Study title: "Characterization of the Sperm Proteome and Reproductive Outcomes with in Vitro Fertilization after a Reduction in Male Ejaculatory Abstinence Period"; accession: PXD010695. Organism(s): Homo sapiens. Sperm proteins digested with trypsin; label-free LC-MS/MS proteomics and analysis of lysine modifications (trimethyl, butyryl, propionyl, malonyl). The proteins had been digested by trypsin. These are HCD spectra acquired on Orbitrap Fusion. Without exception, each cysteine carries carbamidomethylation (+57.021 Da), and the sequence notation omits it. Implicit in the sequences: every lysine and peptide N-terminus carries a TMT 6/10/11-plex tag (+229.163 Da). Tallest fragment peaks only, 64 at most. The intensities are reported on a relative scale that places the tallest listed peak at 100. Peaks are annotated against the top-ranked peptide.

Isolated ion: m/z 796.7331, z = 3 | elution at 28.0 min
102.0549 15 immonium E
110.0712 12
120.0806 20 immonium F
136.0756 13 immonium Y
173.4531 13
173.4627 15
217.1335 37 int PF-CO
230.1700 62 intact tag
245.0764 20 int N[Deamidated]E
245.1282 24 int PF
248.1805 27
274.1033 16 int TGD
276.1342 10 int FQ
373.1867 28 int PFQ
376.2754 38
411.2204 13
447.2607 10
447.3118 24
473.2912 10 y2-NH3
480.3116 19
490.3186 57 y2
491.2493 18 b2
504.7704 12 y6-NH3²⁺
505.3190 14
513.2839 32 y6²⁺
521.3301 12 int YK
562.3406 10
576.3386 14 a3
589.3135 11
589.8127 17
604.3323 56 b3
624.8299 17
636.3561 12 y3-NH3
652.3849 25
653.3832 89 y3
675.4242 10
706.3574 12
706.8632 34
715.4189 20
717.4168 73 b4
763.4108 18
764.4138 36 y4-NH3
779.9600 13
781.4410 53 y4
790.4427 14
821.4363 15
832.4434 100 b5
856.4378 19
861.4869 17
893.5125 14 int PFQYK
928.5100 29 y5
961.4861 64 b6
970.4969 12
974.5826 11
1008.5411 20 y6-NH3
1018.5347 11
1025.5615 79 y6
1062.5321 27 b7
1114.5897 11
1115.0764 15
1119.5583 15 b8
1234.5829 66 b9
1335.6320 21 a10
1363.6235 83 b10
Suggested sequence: TCLLN[Deamidated]ETGDEPFQYKN - 0.99
Monoisotopic mass: 2387.1721 Da | Precursor mass error: +2.3 ppm | Bond coverage: 13 of 15 | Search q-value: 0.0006